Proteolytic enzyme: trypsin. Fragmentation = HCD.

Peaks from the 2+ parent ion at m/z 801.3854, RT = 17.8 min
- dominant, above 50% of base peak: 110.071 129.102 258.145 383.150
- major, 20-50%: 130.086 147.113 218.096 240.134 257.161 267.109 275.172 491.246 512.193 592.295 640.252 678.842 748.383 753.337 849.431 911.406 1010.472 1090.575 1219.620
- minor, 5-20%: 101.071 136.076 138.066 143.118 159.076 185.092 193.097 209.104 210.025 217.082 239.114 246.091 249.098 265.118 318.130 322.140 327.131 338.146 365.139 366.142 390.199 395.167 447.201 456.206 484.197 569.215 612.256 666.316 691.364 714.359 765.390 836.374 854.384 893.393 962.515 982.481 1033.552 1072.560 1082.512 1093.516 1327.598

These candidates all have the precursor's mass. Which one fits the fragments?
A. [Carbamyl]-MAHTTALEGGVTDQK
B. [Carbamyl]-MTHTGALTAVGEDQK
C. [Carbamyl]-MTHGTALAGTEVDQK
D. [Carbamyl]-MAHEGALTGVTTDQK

Selected: D, [Carbamyl]-MAHEGALTGVTTDQK.

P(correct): 99%
Peak annotations: 101.071 imm. Q; 110.071 imm. H; 129.102 y1-H2O; 130.086 y1-NH3; 147.113 y1; 159.076 TG internal; 209.104 AH internal; 217.082 TD internal; 218.096 a2; 239.114 HE-CO internal; 246.091 b2; 249.098 HE-H2O internal; 257.161 y2-H2O; 258.145 y2-NH3; 267.109 HE internal; 275.172 y2; 318.130 TTD internal; 338.146 AHE internal; 365.139 b3-H2O; 383.150 b3; 390.199 y3; 395.167 AHEG internal; 447.201 b9-H2O(2+); 456.206 b9(2+); 484.197 a4; 491.246 y4; 512.193 b4; 569.215 b5; 592.295 y5; 612.256 a6; 640.252 b6; 678.842 y13(2+); 691.364 y6; 714.359 y14(2+); 748.383 y7; 753.337 b7; 836.374 b8-H2O; 849.431 y8; 854.384 b8; 893.393 b9-H2O; 911.406 b9; 962.515 y9; 982.481 a10; 1010.472 b10; 1033.552 y10; 1072.560 y11-H2O; 1090.575 y11; 1093.516 b11-H2O; 1219.620 y12; 1327.598 b13